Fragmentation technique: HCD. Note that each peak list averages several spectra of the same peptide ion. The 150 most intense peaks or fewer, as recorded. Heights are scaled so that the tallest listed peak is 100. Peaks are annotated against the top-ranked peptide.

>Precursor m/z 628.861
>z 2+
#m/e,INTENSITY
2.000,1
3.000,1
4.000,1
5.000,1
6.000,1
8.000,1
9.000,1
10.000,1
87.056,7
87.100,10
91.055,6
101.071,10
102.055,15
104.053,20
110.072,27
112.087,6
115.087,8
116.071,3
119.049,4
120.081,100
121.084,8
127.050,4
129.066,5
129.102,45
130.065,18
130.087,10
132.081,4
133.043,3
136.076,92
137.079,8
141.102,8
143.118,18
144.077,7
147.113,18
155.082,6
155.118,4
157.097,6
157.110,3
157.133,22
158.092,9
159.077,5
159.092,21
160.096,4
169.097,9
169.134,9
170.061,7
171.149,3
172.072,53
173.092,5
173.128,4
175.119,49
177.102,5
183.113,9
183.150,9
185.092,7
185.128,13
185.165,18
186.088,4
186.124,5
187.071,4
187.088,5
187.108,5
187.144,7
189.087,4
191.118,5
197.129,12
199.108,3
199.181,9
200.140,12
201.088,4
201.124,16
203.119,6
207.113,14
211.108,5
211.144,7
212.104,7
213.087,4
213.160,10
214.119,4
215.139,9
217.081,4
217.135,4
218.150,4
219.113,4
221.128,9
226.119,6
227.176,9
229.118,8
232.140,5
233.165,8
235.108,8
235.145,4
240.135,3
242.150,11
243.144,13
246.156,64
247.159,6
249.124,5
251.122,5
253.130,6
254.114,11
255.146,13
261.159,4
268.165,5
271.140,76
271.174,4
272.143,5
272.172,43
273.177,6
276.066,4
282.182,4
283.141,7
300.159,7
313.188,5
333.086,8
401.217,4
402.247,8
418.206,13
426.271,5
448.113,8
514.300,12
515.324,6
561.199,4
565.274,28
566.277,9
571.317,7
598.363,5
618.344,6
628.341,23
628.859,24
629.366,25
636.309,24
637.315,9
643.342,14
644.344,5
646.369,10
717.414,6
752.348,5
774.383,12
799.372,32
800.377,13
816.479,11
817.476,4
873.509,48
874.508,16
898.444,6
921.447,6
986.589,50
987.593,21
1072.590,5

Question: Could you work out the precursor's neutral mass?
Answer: Neutral mass = 2 × (m/z − 1.00728) = 1255.707 Da.

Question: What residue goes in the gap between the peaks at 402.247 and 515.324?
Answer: The peaks are 113.077 apart, matching leucine or isoleucine (L/I) with residue mass 113.084.

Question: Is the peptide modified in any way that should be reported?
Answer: No modification to report.

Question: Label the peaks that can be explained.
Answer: 175.119 y1, 232.140 y2, 402.247 y4, 515.324 y5, 646.369 y6, 816.479 y8, 986.589 y10, 172.072 b2, 271.140 b3, 157.110 y1-H2O, 158.092 y1-NH3, 253.130 b3-H2O, 254.114 b3-NH3, 87.056 a1, 144.077 a2, 243.144 a3, 628.859 prec++, 104.053 M immonium, 112.087 R-NH3 immonium, 272.143 b3 M+1, 629.366 prec++ M+1, 817.476 y8 M+1, 987.593 y10 M+1

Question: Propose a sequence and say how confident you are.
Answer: NGVIGGIMLGLGR (confidence 0.99)

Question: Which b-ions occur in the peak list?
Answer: b2 and b3.

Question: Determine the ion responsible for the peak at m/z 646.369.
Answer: m/z 646.369 is identified as y6, representing the last 6 residues (MLGLGR), charge 1+.